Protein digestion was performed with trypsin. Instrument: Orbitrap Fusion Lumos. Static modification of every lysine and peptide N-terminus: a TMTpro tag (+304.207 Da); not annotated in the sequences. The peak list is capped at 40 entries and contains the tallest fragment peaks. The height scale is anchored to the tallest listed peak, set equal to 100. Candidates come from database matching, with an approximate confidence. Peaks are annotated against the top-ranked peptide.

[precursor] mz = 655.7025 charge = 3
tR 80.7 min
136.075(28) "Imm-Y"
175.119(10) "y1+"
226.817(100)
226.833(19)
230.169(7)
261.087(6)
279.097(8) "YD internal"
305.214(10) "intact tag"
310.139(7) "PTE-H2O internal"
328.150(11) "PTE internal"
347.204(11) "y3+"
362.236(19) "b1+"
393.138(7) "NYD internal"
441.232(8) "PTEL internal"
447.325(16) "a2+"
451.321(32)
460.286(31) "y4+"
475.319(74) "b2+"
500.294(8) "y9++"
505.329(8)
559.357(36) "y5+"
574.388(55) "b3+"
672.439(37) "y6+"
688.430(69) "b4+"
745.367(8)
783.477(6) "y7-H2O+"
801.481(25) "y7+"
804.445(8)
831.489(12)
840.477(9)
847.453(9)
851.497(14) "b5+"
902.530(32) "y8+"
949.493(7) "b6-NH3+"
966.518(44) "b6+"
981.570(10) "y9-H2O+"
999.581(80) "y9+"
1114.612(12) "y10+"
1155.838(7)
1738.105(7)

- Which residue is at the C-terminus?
  R, arginine.

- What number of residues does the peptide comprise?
  A total of 15 residues.

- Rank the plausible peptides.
    GIVNYDPTELVITAR - high

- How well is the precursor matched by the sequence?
  Error in ppm: -2.4 (calculated m/z 655.7041).

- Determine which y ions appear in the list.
  y1, y3, y4, y5, y6, y7, y8, y9 and y10.

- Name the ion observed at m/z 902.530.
  mz=902.530; ion=y8+; description=the last 8 residues (TELVITAR), charge 1+